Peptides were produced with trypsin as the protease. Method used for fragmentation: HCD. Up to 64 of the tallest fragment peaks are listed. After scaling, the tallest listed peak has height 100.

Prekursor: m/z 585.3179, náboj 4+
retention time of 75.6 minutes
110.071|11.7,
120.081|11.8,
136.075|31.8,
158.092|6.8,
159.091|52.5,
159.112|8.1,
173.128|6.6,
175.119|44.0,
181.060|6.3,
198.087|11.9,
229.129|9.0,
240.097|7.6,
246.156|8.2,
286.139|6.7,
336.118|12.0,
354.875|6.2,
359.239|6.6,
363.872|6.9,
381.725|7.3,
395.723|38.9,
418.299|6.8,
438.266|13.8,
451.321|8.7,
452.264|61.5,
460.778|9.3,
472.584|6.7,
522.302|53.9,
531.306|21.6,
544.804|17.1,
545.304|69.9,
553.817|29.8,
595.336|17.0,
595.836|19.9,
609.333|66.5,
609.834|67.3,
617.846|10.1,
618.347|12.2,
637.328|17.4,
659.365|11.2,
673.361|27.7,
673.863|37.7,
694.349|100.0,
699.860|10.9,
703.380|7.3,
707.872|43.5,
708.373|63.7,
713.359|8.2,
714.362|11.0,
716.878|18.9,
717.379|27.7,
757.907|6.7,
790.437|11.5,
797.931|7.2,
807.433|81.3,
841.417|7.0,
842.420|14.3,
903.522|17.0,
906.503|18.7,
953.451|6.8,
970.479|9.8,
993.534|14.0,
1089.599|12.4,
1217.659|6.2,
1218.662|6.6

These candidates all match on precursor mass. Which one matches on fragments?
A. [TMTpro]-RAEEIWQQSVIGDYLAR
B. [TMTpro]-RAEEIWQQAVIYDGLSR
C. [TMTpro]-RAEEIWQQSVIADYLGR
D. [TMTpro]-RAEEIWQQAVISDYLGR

Candidate A. The counts of b and y ions that match are 19 for A, 11 for B, 15 for C and 11 for D.

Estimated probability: 99%
Assigned peaks: 175.119 = y1 | 246.156 = y2 | 359.239 = y3 | 522.302 = y4 | 637.328 = y5 | 694.349 = y6 | 807.433 = y7 | 906.503 = y8 | 993.534 = y9 | 790.437 = b4 | 395.723 = b4^2+ | 903.522 = b5 | 452.264 = b5^2+ | 1089.599 = b6 | 545.304 = b6^2+ | 1217.659 = b7 | 609.333 = b7^2+ | 673.361 = b8^2+ | 716.878 = b9^2+ | 158.092 = y1-NH3 | 229.129 = y2-NH3 | 707.872 = b9-H2O^2+ | 286.139 = int IGD | 336.118 = int GDY | 136.075 = immonium Y | 159.091 = immonium W | 609.834 = b7^2+ isotope | 673.863 = b8^2+ isotope | 708.373 = b9-H2O^2+ isotope | 717.379 = b9^2+ isotope | 1218.662 = b7 isotope